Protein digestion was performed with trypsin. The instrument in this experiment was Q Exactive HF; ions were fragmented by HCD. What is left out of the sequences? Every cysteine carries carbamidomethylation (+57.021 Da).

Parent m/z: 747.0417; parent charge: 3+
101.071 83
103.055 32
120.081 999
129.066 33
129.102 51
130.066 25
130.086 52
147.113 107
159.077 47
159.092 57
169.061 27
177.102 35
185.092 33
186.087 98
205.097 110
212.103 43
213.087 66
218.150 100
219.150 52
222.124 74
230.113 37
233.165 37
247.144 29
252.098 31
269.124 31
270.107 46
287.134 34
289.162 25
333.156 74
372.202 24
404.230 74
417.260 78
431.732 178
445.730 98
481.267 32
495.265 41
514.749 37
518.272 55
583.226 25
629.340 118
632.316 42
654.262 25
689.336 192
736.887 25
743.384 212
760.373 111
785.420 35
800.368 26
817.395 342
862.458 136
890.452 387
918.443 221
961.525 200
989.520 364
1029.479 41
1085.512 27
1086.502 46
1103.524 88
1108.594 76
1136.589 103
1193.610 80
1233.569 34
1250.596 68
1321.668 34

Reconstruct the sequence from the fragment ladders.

The precursor's neutral mass is 2238.103 Da, given m/z 747.0417 and charge 3+.

In the y series, reading runs from the C-terminus and begins at water plus a proton (19.018):
y1 147.113: +128.095 = K
y2 218.150: +71.037 = A
y3 404.230: +186.080 = W
y4 518.272: +114.042 = N
y5 632.316: +114.044 = N
y6 689.336: +57.020 = G
y7 760.373: +71.037 = A
y8 817.395: +57.022 = G
y9 918.443: +101.048 = T
y11 1103.524: +185.081 = a gap (could be A + N, or G + Q, in either order)
y12 1250.596: +147.072 = F
Remainder from the last y ion to MH+: 988.51 = residues left unassigned

b series, N-terminal residue first, counted from a proton (1.007):
b 417.260: +416.253 = residues left unassigned
b 629.340: +212.080 = a gap (could be D + P, in either order)
b 743.384: +114.044 = N
b 890.452: +147.068 = F
b 989.520: +99.068 = V
b 1136.589: +147.069 = F
b 1193.610: +57.021 = G
b 1321.668: +128.058 = Q

What the steps support is <416.253><212.080>NFVFGQTGAGNNWAK; they leave the rest open.

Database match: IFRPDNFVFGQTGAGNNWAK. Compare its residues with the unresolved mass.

416.253 = IFR (calculated 416.254)
212.080 = PD (calculated 212.080)
The whole peptide comes to 2238.097 Da, against 2238.103 measured.

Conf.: confident
Interpreted peaks: y1 (147.113) | y2 (218.150) | y3 (404.230) | y4 (518.272) | y5 (632.316) | y6 (689.336) | y7 (760.373) | y8 (817.395) | y9 (918.443) | y11 (1103.524) | y12 (1250.596) | b3 (417.260) | b5 (629.340) | b6 (743.384) | b7 (890.452) | b7 2+ (445.730) | b8 (989.520) | b8 2+ (495.265) | b9 (1136.589) | b10 (1193.610) | b11 (1321.668) | y1-H2O (129.102) | y1-NH3 (130.086) | y8-NH3 (800.368) | y10-NH3 (1029.479) | y10-H2O 2+ (514.749) | y11-H2O (1085.512) | y11-NH3 (1086.502) | y12-NH3 (1233.569) | a2 (233.165) | a7 (862.458) | a8 (961.525) | a9 (1108.594) | internal GA (129.066) | internal TG (159.077) | internal FG-CO (177.102) | internal PD-CO (185.092) | internal GQ (186.087) | internal FG (205.097) | internal QT-H2O (212.103) | internal PD (213.087) | internal FV-CO (219.150) | internal QT (230.113) | internal FV (247.144) | internal GQT-H2O (269.124) | internal GQT (287.134) | internal FGQ (333.156) | immonium Q (101.071) | immonium F (120.081) | immonium W (159.092)